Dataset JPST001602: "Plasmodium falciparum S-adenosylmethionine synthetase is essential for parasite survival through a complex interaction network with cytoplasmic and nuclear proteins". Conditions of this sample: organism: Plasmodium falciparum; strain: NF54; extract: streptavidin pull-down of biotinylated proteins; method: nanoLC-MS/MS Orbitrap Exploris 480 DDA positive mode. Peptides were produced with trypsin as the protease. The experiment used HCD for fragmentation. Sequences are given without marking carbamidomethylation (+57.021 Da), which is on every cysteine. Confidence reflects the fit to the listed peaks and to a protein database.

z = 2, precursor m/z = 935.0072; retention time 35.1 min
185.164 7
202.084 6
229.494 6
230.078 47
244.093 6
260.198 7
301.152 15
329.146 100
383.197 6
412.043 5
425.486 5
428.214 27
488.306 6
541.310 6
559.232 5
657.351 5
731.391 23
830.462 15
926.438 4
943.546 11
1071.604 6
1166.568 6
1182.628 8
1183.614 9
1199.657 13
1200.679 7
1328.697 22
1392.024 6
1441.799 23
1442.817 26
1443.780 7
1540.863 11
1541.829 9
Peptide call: NDVVIEQQLVNEDILK
Conf.: confident
Mods: none | Calculated monoisotopic mass: 1867.9891 Da | Error: +5.7 ppm | Cleavages seen: 11 of 15 | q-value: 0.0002
Ion assignments:
| m/z | ion |
|---|---|
| 202.084 | a2+ |
| 230.078 | b2+ |
| 244.093 | int NE |
| 260.198 | y2+ |
| 301.152 | a3+ |
| 329.146 | b3+ |
| 428.214 | b4+ |
| 488.306 | y4+ |
| 731.391 | y6+ |
| 830.462 | y7+ |
| 943.546 | y8+ |
| 1071.604 | y9+ |
| 1182.628 | y10-NH3+ |
| 1199.657 | y10+ |
| 1328.697 | y11+ |
| 1441.799 | y12+ |
| 1540.863 | y13+ |